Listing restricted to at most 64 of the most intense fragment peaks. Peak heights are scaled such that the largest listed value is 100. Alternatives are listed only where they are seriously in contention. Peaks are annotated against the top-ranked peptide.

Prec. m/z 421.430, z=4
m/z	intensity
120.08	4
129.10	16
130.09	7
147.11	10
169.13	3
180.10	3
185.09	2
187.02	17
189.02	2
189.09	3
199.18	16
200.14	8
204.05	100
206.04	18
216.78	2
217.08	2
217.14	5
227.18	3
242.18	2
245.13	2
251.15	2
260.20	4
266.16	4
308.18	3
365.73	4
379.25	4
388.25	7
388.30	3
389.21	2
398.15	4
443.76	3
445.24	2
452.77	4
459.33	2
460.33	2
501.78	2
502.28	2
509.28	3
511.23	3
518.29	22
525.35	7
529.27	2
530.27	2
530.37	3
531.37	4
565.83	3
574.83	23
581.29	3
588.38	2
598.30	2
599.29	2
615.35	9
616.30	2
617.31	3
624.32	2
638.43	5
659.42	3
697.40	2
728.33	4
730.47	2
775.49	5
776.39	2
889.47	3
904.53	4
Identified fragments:
y1+: 147.11
b2+: 217.08
y1-H2O+: 129.10
y1-NH3+: 130.09
a2+: 189.09
imm. F: 120.08
Peptide candidates: {"SEATFEMSM[Oxidation]HHTMK": "less likely, 25%", "SEATFEM[Oxidation]SMHHTMK": "less likely, 20%", "SEATFEMSMHHTM[Oxidation]K": "less likely, 10%"}
The site of the modification is ambiguous.
Measured neutral mass: 1681.691 Da

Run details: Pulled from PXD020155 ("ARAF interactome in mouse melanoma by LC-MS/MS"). The origin of the sample is Mus musculus. Recorded for this sample: strain: NRAS-mutated mouse melanoma cells; material: cultured melanoma cells; medium: HAM F-12 with 10% fetal bovine serum; extract: anti-ARAF immunoprecipitation, on-bead tryptic digest. The proteins underwent trypsin digestion. Instrument used: Q Exactive HF-X. Fragmentation used: HCD.